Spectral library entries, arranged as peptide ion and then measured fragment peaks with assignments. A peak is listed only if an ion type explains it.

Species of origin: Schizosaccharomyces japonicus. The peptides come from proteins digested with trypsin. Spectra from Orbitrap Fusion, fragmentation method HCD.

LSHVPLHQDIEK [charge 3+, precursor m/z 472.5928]
110.070 [37.7] <imm(H)>
129.101 [19.7] <y1-H2O>
130.086 [15.7] <y1-NH3>
147.112 [31.5] <y1>
173.127 [15.2] <a2>
201.122 [14.6] <b2>
209.138 [35.4] <HV-CO internal>
225.097 [40.0] <SH internal>
237.134 [36.3] <HV internal>
276.155 [9.8] <y2>
320.169 [12.6] <b3-H2O>
324.164 [40.3] <SHV internal>
338.179 [31.6] <b3>
385.191 [17.5] <y6 2+>
389.236 [11.8] <y3>
405.885 [43.9] <y10 3+>
406.220 [44.4] <y10 3+ isotope>
434.895 [43.6] <y11 3+>
437.247 [19.5] <b4>
490.261 [54.6] <y8 2+>
514.267 [17.4] <b9 2+>
539.795 [47.3] <y9 2+>
591.282 [26.5] <PLHQD internal>
615.294 [24.8] <y5-NH3>
632.324 [47.2] <y5>
651.836 [25.5] <y11 2+>
704.368 [20.1] <PLHQDI internal>
769.381 [36.8] <y6>
979.513 [100.0] <y8>
1078.581 [12.7] <y9>
Chance of being right: 0.99

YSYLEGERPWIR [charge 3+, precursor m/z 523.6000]
136.075 [39.7] <imm(Y)>
175.119 [4.6] <y1>
223.107 [15.5] <a2>
249.159 [2.6] <YL-CO internal>
251.102 [7.3] <b2>
277.156 [2.6] <YL internal>
364.224 [3.6] <y5 2+>
396.154 [4.0] <b3-H2O>
457.254 [9.8] <y7 2+>
521.776 [26.5] <y8 2+>
571.334 [5.4] <y4>
578.318 [35.1] <y9 2+>
659.850 [92.4] <y10 2+>
694.358 [7.9] <y11-H2O 2+>
703.365 [98.2] <y11 2+>
703.867 [100.0] <y11 2+ isotope>
896.476 [7.8] <y7-NH3>
1025.515 [3.8] <y8-NH3>
Chance of being right: 0.99

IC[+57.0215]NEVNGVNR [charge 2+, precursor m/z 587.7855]
559.293 [40.7] <y5>
658.365 [43.3] <y6>
787.408 [31.1] <y7>
901.448 [100.0] <y8>
1061.478 [27.2] <y9>
Chance of being right: 0.99

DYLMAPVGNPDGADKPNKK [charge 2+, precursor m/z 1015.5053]
279.100 [23.6] <b2>
392.182 [49.0] <b3>
486.303 [33.0] <y4>
523.218 [43.5] <b4>
594.261 [45.0] <b5>
614.398 [30.0] <y5>
718.882 [100.0] <y14 2+>
857.481 [29.3] <y8>
1069.568 [47.6] <y10>
1240.617 [27.5] <y12>
Chance of being right: 0.99